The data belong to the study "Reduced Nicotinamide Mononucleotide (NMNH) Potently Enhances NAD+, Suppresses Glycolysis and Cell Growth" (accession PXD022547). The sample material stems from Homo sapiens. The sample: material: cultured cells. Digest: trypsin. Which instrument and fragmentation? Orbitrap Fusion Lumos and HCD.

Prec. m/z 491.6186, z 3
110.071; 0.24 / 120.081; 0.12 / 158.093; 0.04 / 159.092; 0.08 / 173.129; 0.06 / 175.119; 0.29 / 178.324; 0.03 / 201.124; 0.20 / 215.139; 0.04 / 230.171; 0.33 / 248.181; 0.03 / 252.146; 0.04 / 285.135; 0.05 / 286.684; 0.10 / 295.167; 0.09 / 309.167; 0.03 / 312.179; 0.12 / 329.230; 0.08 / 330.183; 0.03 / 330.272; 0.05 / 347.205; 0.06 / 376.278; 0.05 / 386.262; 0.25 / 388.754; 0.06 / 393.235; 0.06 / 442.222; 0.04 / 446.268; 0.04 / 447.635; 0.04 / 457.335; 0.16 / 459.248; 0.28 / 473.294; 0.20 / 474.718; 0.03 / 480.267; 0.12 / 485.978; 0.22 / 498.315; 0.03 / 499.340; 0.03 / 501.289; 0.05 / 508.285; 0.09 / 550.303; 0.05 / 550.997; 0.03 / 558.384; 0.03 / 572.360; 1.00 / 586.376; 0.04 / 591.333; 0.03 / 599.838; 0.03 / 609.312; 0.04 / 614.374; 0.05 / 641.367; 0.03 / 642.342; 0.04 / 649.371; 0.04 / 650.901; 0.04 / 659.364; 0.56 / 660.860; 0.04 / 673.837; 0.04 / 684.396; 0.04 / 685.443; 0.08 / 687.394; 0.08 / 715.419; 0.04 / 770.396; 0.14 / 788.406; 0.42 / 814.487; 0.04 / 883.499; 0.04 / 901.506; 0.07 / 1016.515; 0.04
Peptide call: VK[TMT6plex]DLESLFHR
ID confidence: very high, 99%
PTMs: a TMT 6/10/11-plex tag on K2
Chemical formula: C64[13C]4H110N17[15N]O18
Calculated monoisotopic mass: 1471.8350 Da
Cleavages seen: 8 of 9
What each peak is: 110.071: imm H; 120.081: imm F; 158.093: y1-NH3; 173.129: int(SL-CO); 175.119: y1; 201.124: int(SL); 230.171: tag ion; 285.135: int(FH); 286.684: b3 2+; 312.179: y2; 330.183: y5 2+; 442.222: y3-NH3; 457.335: b2; 459.248: y3; 473.294: int(K[TMT6plex]D); 572.360: b3; 586.376: int(K[TMT6plex]DL); 642.342: y5-NH3; 659.364: y5; 685.443: b4; 687.394: y9 2+; 715.419: int(K[TMT6plex]DLE); 770.396: y6-H2O; 788.406: y6; 814.487: b5; 883.499: b6-H2O; 1016.515: y8